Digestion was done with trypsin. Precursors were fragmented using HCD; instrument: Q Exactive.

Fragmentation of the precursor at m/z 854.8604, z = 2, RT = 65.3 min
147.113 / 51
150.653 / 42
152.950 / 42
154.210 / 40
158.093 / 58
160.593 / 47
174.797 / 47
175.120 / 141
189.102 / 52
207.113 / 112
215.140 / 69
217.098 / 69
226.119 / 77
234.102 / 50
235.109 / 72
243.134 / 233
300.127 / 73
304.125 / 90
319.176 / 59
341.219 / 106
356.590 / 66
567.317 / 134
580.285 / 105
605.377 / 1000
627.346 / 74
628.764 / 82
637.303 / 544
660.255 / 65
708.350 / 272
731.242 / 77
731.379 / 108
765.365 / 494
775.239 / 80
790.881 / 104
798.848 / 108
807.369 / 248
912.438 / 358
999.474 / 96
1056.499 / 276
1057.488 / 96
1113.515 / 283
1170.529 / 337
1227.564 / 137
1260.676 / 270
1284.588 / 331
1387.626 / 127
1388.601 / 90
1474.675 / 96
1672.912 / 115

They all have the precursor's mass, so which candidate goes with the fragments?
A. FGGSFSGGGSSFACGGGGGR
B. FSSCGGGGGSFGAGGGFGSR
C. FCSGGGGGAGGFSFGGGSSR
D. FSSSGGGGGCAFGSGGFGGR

B
b and y ions with a match: 1 for A, 14 for B, 1 for C and 4 for D.

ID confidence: 99%
Peak labels: 158.093 (y1-NH3); 175.120 (y1); 207.113 (a2); 217.098 (b2-H2O); 235.109 (b2); 304.125 (b3-H2O); 319.176 (y3); 580.285 (y6); 637.303 (y7); 708.350 (y8); 765.365 (y9); 912.438 (y10); 999.474 (y11); 1056.499 (y12); 1113.515 (y13); 1170.529 (y14); 1227.564 (y15); 1284.588 (y16)